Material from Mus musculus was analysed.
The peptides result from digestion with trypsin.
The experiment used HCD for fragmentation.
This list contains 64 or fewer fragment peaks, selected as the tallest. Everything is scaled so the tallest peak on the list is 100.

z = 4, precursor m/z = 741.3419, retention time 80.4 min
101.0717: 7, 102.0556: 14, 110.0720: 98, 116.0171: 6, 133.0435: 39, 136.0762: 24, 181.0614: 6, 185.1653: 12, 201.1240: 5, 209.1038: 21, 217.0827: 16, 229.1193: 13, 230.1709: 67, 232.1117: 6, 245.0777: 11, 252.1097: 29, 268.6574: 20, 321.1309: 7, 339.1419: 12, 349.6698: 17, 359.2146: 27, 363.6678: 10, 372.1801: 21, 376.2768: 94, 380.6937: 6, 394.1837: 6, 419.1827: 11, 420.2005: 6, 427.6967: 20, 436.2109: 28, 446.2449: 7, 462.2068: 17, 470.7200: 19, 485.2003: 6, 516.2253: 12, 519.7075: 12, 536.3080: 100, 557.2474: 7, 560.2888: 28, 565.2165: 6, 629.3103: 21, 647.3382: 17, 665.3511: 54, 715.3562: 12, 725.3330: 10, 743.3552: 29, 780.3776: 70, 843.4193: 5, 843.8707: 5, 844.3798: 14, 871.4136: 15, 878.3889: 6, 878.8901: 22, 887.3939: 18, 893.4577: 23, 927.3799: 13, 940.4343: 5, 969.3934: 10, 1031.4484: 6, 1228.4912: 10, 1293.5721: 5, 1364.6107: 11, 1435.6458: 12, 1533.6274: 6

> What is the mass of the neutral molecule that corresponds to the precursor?
Subtract 1.00728 from the m/z and multiply the result by 4: 2961.338 Da.

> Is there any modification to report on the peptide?
Yes: a TMT 6/10/11-plex tag on the N-terminus, phosphorylation on S4, carbamidomethylation on C7, carbamidomethylation on C20 and a TMT 6/10/11-plex tag on K21.

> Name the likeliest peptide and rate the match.
[TMT6plex]-ESNS[Phospho]NQC[Carbamidomethyl]VYAAHNSVVIDEC[Carbamidomethyl]K[TMT6plex] (confidence 99%)

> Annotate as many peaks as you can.
- 536.3080: y2
- 110.0720: Imm-H
- 376.2768: y1
- 780.3776: y4
- 230.1709: intact tag
- 665.3511: y3
- 133.0435: Imm-C(cam)
- 252.1097: int HN
- 743.3552: b5-H3PO4
- 560.2888: b3
- 359.2146: b1
- 136.0762: Imm-Y
- 893.4577: y5
- 629.3103: b4-H3PO4
- 209.1038: int AH
- 268.6574: y2++
- 887.3939: b14-H3PO4++
- 647.3382: y3-H2O
- 217.0827: int DE-CO
- 871.4136: b6-H3PO4
- 102.0556: Imm-E
- 927.3799: b14-H2O++
- 229.1193: int ID
- 1435.6458: b11-H3PO4
- 339.1419: int HNS
- 1364.6107: b10-H3PO4
- 245.0777: int DE
- 969.3934: b6
- 1228.4912: b8
- 101.0717: Imm-Q
- 321.1309: int HNS-H2O
- 446.2449: b2
- 1031.4484: b7-H3PO4
- 1533.6274: b11
- 394.1837: int AAHN
- 1293.5721: b9-H3PO4
- 201.1240: int ID-CO